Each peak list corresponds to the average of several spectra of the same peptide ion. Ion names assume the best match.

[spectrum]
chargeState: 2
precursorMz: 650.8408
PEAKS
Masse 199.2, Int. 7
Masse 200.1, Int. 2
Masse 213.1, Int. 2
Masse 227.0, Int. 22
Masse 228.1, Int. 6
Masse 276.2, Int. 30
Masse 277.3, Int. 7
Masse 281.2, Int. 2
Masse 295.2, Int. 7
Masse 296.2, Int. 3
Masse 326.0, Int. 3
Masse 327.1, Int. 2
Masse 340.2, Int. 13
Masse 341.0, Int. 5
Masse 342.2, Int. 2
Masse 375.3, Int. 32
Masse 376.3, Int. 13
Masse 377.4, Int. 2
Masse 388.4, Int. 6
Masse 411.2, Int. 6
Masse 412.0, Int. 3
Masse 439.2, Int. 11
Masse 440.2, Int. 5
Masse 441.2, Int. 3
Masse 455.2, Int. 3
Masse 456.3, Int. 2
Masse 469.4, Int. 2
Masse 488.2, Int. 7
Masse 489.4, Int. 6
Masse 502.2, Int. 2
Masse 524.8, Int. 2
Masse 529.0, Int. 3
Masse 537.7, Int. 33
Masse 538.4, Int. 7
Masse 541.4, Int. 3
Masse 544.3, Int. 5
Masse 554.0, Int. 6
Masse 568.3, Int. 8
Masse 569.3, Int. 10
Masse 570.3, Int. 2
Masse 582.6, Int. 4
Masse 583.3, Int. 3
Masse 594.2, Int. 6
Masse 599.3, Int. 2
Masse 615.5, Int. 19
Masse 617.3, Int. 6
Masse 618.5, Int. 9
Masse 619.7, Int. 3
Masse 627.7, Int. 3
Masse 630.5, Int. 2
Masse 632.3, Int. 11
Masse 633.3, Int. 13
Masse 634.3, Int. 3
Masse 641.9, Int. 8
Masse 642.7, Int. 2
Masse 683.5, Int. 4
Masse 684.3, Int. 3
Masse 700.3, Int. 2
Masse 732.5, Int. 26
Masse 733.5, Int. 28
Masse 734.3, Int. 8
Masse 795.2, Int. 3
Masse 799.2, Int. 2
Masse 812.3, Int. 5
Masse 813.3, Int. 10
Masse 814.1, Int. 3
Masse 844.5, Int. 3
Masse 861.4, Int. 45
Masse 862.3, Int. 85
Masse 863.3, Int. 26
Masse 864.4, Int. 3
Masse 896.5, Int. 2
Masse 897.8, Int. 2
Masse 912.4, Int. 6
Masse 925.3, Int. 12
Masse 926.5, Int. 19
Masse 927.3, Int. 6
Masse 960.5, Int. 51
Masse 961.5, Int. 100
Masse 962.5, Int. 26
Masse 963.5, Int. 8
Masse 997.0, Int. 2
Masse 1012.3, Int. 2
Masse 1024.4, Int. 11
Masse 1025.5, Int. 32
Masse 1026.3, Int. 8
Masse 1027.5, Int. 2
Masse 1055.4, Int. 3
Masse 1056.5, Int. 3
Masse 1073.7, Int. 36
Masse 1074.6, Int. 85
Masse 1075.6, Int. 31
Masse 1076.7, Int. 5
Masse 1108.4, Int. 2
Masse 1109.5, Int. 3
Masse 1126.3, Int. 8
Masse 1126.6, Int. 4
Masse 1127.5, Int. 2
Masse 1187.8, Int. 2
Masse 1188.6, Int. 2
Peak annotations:
199.2	a2+
227.0	b2+
340.2	b3+
411.2	a4+
439.2	b4+
537.7	y9++
632.3	y5+
862.3	y7+
863.3	y7+ isotope
961.5	y8+
962.5	y8+ isotope
1056.5	y9-H2O+
1074.6	y9+
1075.6	y9+ isotope
1109.5	b10-NH3+
1126.3	b10+
Putative peptide: ILIVDDEDNVR
Confidence in the match: 0.99
Modified residues: none; Source protein: Regulatory protein AtoC (atoC, Q06065); Protein positions: 7-17

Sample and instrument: Sample species: Escherichia coli. How were the ions fragmented? By CID. Expect fragment mass errors of up to 0.5 m/z.